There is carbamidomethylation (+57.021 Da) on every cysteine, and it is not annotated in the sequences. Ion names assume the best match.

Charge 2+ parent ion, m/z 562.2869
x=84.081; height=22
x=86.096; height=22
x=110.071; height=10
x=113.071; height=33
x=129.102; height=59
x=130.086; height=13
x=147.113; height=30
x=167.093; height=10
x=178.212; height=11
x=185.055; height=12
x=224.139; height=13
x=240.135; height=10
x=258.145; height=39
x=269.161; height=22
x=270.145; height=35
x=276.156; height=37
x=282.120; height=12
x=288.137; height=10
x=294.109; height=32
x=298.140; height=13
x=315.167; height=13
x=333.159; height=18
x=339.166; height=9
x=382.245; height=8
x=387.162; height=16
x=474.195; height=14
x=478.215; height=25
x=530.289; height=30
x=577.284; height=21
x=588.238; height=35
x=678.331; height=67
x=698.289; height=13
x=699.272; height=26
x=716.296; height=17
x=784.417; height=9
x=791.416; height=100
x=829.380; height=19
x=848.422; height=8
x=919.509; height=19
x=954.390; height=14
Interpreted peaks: [(84.081, "Imm-K-NH3"), (86.096, "Imm-L/I"), (129.102, "y_1-H2O"), (130.086, "y_1-NH3"), (147.113, "y_1"), (270.145, "b_2"), (315.167, "y_3-H2O"), (339.166, "b_3-H3PO4"), (678.331, "b_5"), (791.416, "b_6")]
Possible sequences:
  (ac)-NLS(ph)LKLN(deam)AK, 0.70
  (ac)-NLS(ph)LKLNAK with an M+1 precursor, 0.15
Neutral mass: 1122.559 Da

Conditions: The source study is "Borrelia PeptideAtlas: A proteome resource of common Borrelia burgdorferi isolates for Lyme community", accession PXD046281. Sample organism: Borreliella burgdorferi. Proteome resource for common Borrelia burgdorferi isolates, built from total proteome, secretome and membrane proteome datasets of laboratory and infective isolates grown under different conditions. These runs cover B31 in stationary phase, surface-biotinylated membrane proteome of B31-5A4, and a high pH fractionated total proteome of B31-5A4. Sample details: run type: fraction series; strain: B31-5A4; extract: total proteome, high pH reversed-phase fractionation; fraction: fraction 10.